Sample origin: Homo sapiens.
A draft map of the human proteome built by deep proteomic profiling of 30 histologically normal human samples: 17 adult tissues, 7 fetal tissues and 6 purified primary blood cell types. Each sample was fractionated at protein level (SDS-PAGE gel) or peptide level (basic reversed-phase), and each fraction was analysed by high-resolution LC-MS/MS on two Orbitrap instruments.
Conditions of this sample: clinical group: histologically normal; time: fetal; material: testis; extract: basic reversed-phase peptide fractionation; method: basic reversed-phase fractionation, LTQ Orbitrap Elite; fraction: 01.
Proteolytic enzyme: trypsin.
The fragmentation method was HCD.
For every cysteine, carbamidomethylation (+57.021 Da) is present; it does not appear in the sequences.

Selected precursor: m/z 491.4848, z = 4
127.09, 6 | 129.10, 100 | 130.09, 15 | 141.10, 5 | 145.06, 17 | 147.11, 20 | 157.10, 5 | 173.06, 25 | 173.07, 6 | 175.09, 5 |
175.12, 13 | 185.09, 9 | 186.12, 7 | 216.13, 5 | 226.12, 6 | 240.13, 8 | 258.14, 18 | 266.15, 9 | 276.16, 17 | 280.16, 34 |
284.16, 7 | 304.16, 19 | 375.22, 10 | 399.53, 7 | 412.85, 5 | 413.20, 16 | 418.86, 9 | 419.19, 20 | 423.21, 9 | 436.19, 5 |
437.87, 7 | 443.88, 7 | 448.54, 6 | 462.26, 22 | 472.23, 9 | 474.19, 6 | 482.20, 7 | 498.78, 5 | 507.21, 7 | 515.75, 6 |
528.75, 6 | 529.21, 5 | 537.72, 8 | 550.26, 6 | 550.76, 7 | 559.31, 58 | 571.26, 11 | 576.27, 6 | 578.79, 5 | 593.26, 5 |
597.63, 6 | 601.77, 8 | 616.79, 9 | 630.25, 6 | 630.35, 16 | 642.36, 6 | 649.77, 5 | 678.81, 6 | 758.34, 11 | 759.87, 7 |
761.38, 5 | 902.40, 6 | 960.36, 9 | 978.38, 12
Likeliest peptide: [+43.0058]-ESGKADRDGDKMAPSVEK (secure, 99%)
Mods: carbamylation on the N-terminus
Calculated monoisotopic mass: 1961.9113 Da
Mass error: -0.6 ppm
Matched intensity: 61%
From protein: Cytoplasmic dynein 1 heavy chain 1 (DYNC1H1, Q14204)
Organism: Homo sapiens
Measured neutral mass: 1961.910 Da
Residues whose order the peaks leave open: S2-K4, A5-D8, G9-D10
Assigned peaks:
mz,ion
147.11,y1
276.16,y2
375.22,y3
462.26,y4
559.31,y5
280.16,y5(2+)
630.35,y6
761.38,y7
759.87,y14(2+)
597.63,y17(3+)
173.06,b1
902.40,b8
537.72,b10(2+)
601.77,b11(2+)
129.10,y1-H2O
130.09,y1-NH3
258.14,y2-H2O
529.21,b10-NH3(2+)
593.26,b11-NH3(2+)
145.06,a1
157.10,internal PS-CO
185.09,internal PS
186.12,internal GK
266.15,internal PSV-H2O
284.16,internal PSV
413.20,internal PSVE